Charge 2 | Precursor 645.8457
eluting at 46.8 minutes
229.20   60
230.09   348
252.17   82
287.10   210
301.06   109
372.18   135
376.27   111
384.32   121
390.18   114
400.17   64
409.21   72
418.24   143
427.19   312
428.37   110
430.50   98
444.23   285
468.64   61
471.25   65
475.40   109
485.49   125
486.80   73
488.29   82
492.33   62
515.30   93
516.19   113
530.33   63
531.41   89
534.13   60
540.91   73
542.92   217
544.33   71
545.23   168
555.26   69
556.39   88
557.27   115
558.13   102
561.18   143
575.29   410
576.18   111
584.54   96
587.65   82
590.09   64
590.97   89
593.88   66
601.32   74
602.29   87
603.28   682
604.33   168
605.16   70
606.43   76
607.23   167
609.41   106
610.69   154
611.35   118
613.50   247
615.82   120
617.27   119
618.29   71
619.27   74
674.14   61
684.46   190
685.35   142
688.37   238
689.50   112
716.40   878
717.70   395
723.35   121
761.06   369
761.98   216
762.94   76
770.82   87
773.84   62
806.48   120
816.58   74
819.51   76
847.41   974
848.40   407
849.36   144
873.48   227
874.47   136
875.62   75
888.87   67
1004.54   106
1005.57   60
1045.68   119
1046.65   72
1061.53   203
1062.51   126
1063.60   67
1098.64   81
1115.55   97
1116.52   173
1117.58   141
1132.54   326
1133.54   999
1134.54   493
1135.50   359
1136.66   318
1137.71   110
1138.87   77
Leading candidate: [+229.1629]-GMGQIMPTAR (confident, 99%)
Theoretical neutral mass: 1289.6787 Da
Precursor mass error: -1.4 ppm
Matched intensity: 38%
Cleavages seen: 6 of 9
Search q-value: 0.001
From protein: Tr-type G domain-containing protein (PECAL_5P09360, A0A8J2X5M9)
Organism: Pelagomonas calceolata
Precursor neutral mass: 1289.677 Da
Stretches of unproven order: G3-Q4, P7-A9
Fragment ions:
m/z 229.20: y2-NH3
m/z 287.10: b1
m/z 390.18: a2
m/z 400.17: b2-H2O
m/z 418.24: b2
m/z 427.19: y4-NH3
m/z 428.37: y4-NH3+i
m/z 444.23: y4
m/z 557.27: y5-H2O
m/z 575.29: y5
m/z 576.18: y5+i
m/z 603.28: b4
m/z 604.33: b4+i
m/z 688.37: y6
m/z 689.50: y6+i
m/z 716.40: b5
m/z 819.51: a6
m/z 847.41: b6
m/z 848.40: b6+i
m/z 873.48: y8
m/z 874.47: y8+i
m/z 1004.54: y9
m/z 1005.57: y9+i
m/z 1098.64: b9-H2O
m/z 1116.52: b9
m/z 1117.58: b9+i

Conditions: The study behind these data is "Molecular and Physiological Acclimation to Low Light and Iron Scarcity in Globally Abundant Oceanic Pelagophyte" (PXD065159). This sample is of Pelagomonas calceolata origin. The peptides come from proteins digested with trypsin. Mass spectrometer LTQ Orbitrap Velos, fragmentation CID. MS2 resolution: low (0.5 m/z tolerance).